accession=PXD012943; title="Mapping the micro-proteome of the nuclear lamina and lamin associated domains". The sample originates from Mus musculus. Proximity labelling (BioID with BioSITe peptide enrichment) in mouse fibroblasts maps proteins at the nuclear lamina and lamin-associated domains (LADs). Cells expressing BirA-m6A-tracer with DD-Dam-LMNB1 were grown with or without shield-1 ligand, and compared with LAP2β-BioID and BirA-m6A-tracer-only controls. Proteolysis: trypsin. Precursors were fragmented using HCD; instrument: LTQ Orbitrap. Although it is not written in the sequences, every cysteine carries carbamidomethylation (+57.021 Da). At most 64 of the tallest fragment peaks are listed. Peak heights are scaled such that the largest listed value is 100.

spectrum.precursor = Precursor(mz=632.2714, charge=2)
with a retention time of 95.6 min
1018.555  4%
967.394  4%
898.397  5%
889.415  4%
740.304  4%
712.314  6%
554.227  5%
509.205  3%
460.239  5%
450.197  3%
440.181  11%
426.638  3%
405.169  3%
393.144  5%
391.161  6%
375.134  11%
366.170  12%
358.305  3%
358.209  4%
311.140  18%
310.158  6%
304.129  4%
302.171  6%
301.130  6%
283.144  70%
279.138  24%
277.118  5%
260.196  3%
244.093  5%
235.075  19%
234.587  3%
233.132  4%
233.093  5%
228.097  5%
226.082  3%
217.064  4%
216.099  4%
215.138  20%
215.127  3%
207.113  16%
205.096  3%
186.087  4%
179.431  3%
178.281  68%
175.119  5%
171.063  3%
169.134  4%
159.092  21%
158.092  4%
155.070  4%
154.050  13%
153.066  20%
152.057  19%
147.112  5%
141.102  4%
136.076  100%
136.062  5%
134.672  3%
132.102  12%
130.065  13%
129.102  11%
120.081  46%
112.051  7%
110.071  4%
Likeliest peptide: YFENWSASM(+15.99)I
Reliability: very high, 99%
PTMs: oxidation on M9 | Chemical formula: C58H78N12O18S | Calculated mass: 1262.5278 Da | Precursor error: +0.4 ppm | Explained intensity: 59% | Bonds covered: 7 of 9 | Observed mass: 1262.528 Da | Residues whose order the peaks leave open: Y1-F2, S6-A7
Peak identities:
1018.555  4% [?]
967.394  4% [b8-H2O]
898.397  5% [?]
889.415  4% [?]
740.304  4% [b5]
712.314  6% [a5]
554.227  5% [b4]
509.205  3% [?]
460.239  5% [y5-CH4SO]
450.197  3% [?]
440.181  11% [b3]
426.638  3% [?]
405.169  3% [?]
393.144  5% [int(SASM(+15.99))]
391.161  6% [int(FEN)]
375.134  11% [?]
366.170  12% [y3]
358.305  3% [?]
358.209  4% [?]
311.140  18% [b2]
310.158  6% [?]
304.129  4% [?]
302.171  6% [y3-CH4SO]
301.130  6% [int(NW)]
283.144  70% [a2]
279.138  24% [y2]
277.118  5% [int(FE)]
260.196  3% [?]
244.093  5% [int(EN)]
235.075  19% [int(SM(+15.99))]
234.587  3% [?]
233.132  4% [?]
233.093  5% [?]
228.097  5% [?]
226.082  3% [int(EN-H2O)]
217.064  4% [int(SM(+15.99)-H2O)]
216.099  4% [int(EN-CO)]
215.138  20% [y2-CH4SO]
215.127  3% [?]
207.113  16% [?]
205.096  3% [?]
186.087  4% [?]
179.431  3% [?]
178.281  68% [?]
175.119  5% [?]
171.063  3% [?]
169.134  4% [?]
159.092  21% [W immonium]
158.092  4% [?]
155.070  4% [?]
154.050  13% [?]
153.066  20% [?]
152.057  19% [?]
147.112  5% [?]
141.102  4% [?]
136.076  100% [Y immonium]
136.062  5% [?]
134.672  3% [?]
132.102  12% [y1]
130.065  13% [?]
129.102  11% [?]
120.081  46% [F immonium]
112.051  7% [?]
110.071  4% [?]